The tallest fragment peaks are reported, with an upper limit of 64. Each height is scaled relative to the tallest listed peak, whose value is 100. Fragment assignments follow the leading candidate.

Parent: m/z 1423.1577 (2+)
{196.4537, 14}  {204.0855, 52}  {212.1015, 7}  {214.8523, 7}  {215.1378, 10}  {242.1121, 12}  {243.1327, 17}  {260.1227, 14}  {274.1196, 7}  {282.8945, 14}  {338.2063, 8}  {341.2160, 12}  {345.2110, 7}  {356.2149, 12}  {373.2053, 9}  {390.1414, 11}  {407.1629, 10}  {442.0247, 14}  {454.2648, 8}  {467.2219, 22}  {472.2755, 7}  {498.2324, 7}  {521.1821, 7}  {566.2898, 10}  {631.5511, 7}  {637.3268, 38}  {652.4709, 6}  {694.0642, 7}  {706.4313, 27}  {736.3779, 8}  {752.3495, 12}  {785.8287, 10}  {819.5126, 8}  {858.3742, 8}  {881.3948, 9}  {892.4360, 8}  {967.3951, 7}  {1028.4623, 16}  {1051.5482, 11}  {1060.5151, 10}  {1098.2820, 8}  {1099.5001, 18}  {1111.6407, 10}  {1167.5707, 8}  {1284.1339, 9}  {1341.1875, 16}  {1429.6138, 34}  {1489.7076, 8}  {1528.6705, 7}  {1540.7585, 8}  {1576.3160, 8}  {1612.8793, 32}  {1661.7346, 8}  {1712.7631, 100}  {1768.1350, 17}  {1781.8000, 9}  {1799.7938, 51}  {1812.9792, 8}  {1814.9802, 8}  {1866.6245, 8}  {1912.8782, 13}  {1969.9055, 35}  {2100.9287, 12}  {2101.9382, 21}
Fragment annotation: 467.2219 y3 +YER | 566.2898 y4 +V | 637.3268 y5 +A | 752.3495 y6 +D | 881.3948 y7 +E | 1028.4623 y8 +F | 1099.5001 y9 +A | 1429.6138 y12 +SNE | 1528.6705 y13 +V | 1712.7631 y15 +PS | 1799.7938 y16 +S | 1912.8782 y17 +L | 1969.9055 y18 +G | 2100.9287 y19 +M | 243.1327 b2 +EL | 356.2149 b3 +L | 1781.8000 y16-H2O | 338.2063 b3-H2O | 498.2324 b4-H2O | 858.3742 b7-H2O | 215.1378 a2 | 274.1196 internal LC(cam) | 390.1414 internal C(cam)TQ | 521.1821 internal C(cam)TQM | 2101.9382 y19 isotope
Match: ELLC(cam)TQMGLSPSVSNEAFEDAVYER
Assignment confidence: firm
Modifications: carbamidomethylation on C4 | Bonds covered: 16 of 24 | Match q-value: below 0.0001 | Protein match: Alpha-aminoadipic semialdehyde synthase, mitochondrial (AASS, A0A671V437) | Position in protein: 831-855 | Protein's organism: Sparus aurata | Measured neutral mass: 2844.301 Da

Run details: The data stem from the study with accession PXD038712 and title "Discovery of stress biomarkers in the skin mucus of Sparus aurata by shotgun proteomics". Sampled organism(s): Sparus aurata. Experimental condition: material: skin mucus; treatment: hypoxia. The digesting enzyme was trypsin. MS used: Q Exactive.